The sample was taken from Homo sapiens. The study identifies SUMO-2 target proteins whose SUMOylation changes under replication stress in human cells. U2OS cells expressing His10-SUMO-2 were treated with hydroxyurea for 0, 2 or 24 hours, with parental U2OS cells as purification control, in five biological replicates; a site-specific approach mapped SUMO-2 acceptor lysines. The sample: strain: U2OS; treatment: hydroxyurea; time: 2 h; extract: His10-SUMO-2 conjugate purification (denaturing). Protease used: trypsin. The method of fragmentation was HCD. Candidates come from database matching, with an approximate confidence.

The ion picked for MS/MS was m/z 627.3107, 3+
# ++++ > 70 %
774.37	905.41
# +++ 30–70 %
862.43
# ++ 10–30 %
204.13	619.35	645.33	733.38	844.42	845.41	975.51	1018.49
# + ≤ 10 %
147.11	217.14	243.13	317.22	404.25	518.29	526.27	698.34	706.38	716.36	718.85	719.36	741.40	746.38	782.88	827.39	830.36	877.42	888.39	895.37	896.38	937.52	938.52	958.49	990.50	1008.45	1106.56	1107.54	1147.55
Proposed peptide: [+43.0058]-SLRSSAEMIENTNSLGK [0.99]
Elemental formula: C75H130N24O30S
Calculated mass: 1878.9105 Da
Mass error: -0.1 ppm
Bond coverage: 11 of 16
Protein match: Zinc finger MYM-type protein 4 (ZMYM4, Q5VZL5)
Taxon: Homo sapiens
Peak annotations: 147.11 y1 | 204.13 y2 | 243.13 int. IE | 317.22 y3 | 404.25 y4 | 518.29 y5 | 619.35 y6 | 645.33 b6 | 716.36 y7-NH3 | 733.38 y7 | 746.38 a7 | 774.37 b7 | 844.42 y8-H2O | 845.41 y8-NH3 | 862.43 y8 | 877.42 a8 | 888.39 b8-NH3 | 905.41 b8 | 958.49 y9-NH3 | 975.51 y9 | 990.50 a9 | 1018.49 b9 | 1106.56 y10 | 1147.55 b10